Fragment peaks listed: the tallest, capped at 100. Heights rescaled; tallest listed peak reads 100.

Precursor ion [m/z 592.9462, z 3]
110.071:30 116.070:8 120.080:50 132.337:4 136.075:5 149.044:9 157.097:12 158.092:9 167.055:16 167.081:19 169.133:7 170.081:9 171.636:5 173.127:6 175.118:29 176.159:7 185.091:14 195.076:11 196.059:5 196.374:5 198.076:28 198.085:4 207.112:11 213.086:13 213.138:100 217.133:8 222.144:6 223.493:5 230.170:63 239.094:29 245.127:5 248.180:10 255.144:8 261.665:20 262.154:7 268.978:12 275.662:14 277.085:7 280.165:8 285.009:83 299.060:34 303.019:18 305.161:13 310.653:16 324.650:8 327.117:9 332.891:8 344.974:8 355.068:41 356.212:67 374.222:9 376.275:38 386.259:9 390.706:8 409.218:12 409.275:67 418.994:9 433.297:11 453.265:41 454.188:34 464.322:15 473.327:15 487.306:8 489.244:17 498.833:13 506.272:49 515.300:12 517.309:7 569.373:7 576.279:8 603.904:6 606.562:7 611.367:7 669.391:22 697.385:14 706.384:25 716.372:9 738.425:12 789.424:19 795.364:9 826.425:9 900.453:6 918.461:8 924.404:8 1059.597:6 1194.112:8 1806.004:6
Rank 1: [+229.1629]-GS[+79.9663]PPFEM[+15.9949]LSPSFR (0.99)
Calculated monoisotopic mass: 1775.8157 Da; Error: +0.6 ppm; Bonds covered: 7 of 12; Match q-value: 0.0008; Organism: Homo sapiens; Order not fixed by the main ion series: G1-S2, P3-F5, L8-S9, S11-F12
Identified fragments:
| m/z | ion |
|---|---|
| 356.212 | b2-H3PO4 |
| 230.170 | tag ion |
| 120.080 | F immonium |
| 506.272 | y4 |
| 453.265 | b3-H3PO4 |
| 454.188 | b2 |
| 175.118 | y1 |
| 706.384 | y6 |
| 789.424 | y7-CH4SO |
| 489.244 | y4-NH3 |
| 697.385 | b5-H3PO4 |
| 305.161 | y2-NH3 |
| 409.218 | y3 |
| 158.092 | y1-NH3 |
| 826.425 | b6-H3PO4 |
| 795.364 | b5 |
| 918.461 | y8-CH4SO |
| 576.279 | y5-NH3 |
| 924.404 | b6 |
| 245.127 | y4-NH3^2 |

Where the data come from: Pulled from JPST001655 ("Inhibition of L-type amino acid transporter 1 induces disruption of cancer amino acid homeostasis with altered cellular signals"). Taxonomy: Homo sapiens. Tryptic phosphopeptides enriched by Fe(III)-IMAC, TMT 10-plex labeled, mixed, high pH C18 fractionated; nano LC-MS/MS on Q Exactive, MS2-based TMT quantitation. Conditions of this sample: material: biliary tract cancer cells; strain: KKU-213; time: 30 min; extract: Fe(III)-IMAC phosphopeptide enrichment. The digesting enzyme was trypsin. Instrument used: Q Exactive.